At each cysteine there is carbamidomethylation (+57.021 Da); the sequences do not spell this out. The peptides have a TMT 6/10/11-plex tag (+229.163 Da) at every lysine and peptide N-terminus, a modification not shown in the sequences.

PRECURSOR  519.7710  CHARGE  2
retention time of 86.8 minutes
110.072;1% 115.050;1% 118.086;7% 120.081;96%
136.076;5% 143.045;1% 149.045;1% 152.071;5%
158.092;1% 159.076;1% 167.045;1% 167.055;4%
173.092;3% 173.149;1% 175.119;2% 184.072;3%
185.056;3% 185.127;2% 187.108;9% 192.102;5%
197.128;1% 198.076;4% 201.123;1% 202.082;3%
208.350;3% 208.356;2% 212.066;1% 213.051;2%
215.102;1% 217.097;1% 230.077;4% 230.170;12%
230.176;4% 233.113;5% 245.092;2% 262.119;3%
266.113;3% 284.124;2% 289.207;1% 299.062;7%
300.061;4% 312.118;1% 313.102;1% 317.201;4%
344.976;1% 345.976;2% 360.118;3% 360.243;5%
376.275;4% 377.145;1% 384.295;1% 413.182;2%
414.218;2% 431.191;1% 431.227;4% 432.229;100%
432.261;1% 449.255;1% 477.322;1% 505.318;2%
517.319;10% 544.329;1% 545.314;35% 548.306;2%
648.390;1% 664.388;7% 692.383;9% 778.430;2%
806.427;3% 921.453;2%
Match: SDIFNDV
Certainty: 0.98
Modified residues: only the fixed ones
Formula: C43[13C]4H72N9[15N]O16
Calculated mass: 1037.5232 Da
Precursor mass error: +4.1 ppm
Explained intensity: 71%
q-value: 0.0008
Species: Homo sapiens
Interpreted peaks: 118.086: y1, 120.081: imm(F), 202.082: internal ND-CO, 215.102: y2-H2O, 230.077: internal ND, 230.170: intact tag, 233.113: y2, 262.119: internal FN, 289.207: a1, 317.201: b1, 377.145: internal FND, 414.218: b2-H2O, 432.229: b2, 517.319: a3, 545.314: b3, 664.388: a4, 692.383: b4, 778.430: a5, 806.427: b5, 921.453: b6

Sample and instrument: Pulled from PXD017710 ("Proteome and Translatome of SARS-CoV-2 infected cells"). The sample is from Homo sapiens. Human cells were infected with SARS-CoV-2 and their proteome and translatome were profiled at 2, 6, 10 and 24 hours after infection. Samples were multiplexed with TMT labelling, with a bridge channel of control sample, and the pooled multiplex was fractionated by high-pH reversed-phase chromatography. The digesting enzyme was trypsin. Acquired on Q Exactive HF with HCD.